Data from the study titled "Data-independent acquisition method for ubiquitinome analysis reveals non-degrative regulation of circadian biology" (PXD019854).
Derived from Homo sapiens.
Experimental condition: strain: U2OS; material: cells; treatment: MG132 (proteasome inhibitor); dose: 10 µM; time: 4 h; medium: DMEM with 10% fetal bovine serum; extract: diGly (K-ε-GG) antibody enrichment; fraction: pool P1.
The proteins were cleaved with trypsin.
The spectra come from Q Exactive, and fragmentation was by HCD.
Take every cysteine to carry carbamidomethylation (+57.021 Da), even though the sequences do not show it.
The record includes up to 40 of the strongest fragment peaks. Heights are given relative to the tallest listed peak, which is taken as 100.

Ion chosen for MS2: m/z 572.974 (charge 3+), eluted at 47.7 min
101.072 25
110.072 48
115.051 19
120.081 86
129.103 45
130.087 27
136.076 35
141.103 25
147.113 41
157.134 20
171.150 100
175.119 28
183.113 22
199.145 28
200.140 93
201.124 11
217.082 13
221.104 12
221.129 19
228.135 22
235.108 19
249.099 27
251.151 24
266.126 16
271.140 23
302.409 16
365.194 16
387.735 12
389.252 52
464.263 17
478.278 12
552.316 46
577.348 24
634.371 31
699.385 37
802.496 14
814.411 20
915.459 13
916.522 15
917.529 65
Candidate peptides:
* VVQHLGPATDFYK(gg)K - 99%
Mods: a diglycine remnant of ubiquitin on K13 | Molecular formula: C79H121N21O22 | Theoretical neutral mass: 1715.8995 Da | Share of listed intensity explained: 72% | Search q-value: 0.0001 | Taxon: Homo sapiens | Precursor neutral mass: 1715.900 Da
Marked peaks: Q immonium (101.072) | H immonium (110.072) | F immonium (120.081) | y1-H2O (129.103) | y1-NH3 (130.087) | Y immonium (136.076) | y1 (147.113) | a2 (171.150) | b2 (199.145) | internal VQ-CO (200.140) | internal TD (217.082) | internal VQ (228.135) | internal HL (251.151) | internal QH (266.126) | internal VQH (365.194) | y2 (389.252) | b4 (464.263) | internal VQHL (478.278) | y3 (552.316) | b5 (577.348) | b6 (634.371) | y4 (699.385) | y5 (814.411) | y6 (915.459)